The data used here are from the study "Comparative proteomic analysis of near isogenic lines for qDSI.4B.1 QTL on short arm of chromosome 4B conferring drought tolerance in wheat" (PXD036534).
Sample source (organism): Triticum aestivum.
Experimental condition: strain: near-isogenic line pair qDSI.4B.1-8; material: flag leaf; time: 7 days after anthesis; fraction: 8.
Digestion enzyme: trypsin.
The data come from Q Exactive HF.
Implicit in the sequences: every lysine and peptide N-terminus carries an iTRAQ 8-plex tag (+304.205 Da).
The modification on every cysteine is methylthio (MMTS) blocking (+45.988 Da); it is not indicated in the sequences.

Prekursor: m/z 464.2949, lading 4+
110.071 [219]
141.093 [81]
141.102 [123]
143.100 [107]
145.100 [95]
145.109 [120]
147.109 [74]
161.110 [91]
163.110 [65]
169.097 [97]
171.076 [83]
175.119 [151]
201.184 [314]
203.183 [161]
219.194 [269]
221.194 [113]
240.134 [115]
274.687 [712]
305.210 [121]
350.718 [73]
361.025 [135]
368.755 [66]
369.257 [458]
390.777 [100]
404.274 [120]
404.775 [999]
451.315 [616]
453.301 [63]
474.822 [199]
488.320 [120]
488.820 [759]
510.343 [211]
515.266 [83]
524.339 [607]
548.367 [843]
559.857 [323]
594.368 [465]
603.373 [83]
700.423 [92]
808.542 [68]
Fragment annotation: 451.315 (y1 +K) | 548.367 (y2 +P) | 274.687 (y2^2) | 369.257 (b1^2 +K) | 808.542 (b2 +A) | 404.775 (b2^2) | 453.301 (b3^2 +P) | 488.820 (b4^2 +A) | 524.339 (b5^2 +A) | 559.857 (b6^2 +A) | 603.373 (b7^2 +S) | 594.368 (b7-H2O^2) | 141.102 (int(AP-CO)) | 169.097 (int(AP)) | 240.134 (int(APA)) | 305.210 (intact tag)
Interpretation: KAPAAASTPK
Certainty: 99%
PTMs: only the fixed ones
Formula: C62[13C]21H144N21[15N]3O22
Precursor error: +0.1 ppm
Matched intensity: 67%
Bond coverage: 9 of 9